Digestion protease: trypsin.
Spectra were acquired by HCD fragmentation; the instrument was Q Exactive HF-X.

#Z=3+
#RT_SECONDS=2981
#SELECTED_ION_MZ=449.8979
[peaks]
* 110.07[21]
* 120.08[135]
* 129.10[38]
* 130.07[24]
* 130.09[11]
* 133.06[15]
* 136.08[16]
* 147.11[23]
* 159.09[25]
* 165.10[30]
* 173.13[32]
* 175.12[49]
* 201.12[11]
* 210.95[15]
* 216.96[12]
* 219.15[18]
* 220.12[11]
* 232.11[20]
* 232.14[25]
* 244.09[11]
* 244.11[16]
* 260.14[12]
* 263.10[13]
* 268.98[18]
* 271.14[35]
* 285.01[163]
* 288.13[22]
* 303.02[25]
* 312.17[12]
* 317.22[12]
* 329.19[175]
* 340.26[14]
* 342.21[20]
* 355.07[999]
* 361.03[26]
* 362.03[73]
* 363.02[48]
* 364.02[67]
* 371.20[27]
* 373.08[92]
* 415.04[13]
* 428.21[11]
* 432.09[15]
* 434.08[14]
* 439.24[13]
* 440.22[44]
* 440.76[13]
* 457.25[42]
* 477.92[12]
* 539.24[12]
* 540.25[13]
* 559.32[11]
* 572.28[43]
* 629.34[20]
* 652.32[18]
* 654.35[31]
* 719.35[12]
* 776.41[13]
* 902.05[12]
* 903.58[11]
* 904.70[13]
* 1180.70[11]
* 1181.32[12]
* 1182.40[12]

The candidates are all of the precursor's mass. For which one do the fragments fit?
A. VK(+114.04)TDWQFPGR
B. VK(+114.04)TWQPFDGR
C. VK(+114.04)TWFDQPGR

VK(+114.04)TWFDQPGR, choice C.

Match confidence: 99%
Fragment assignments: 175.12 is y1; 232.14 is y2; 329.19 is y3; 165.10 is y3 2+; 457.25 is y4; 572.28 is y5; 719.35 is y6; 342.21 is b2; 629.34 is b4; 776.41 is b5; 312.17 is y3-NH3; 439.24 is y4-H2O; 440.22 is y4-NH3; 120.08 is Imm-F; 159.09 is Imm-W